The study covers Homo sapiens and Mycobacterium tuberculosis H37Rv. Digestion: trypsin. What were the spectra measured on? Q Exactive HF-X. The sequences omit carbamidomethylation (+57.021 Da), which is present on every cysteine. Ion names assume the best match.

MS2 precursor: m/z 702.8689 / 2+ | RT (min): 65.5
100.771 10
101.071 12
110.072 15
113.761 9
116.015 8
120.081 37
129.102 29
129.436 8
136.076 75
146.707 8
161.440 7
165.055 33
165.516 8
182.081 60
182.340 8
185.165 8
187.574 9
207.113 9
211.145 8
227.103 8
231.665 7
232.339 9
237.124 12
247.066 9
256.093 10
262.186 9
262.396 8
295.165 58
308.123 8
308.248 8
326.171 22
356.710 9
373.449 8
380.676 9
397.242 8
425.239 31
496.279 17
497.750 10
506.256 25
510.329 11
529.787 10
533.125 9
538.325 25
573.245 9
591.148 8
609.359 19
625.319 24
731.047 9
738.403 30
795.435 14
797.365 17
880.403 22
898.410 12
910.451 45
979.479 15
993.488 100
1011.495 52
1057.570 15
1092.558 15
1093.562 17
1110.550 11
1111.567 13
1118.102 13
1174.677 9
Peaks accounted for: y1 +Y (182.081), y2 +I (295.165), b2 +IP (211.145), b5 +LDV (538.325), b6 +A (609.359), b7 +E (738.403), b8 +G (795.435), b9 +D (910.451), b10 +T (1011.495), b11 +V (1110.550), b10-H2O (993.488), b11-H2O (1092.558), a5 (510.329), internal PLD (326.171), internal PLDV (425.239), internal PLDVA (496.279), internal PLDVAE (625.319), imm Y (136.076), b11-H2O isotope (1093.562)
Hits:
1. IPLDVAEGDTVIY (0.98)
Elemental formula: C64H101N13O22
Theoretical neutral mass: 1403.7184 Da
Precursor mass error: +3.4 ppm
Intensity explained: 54%
Cleavages seen: 9 of 12
Neutral mass: 1403.723 Da
Specificity: one end was not made by the enzyme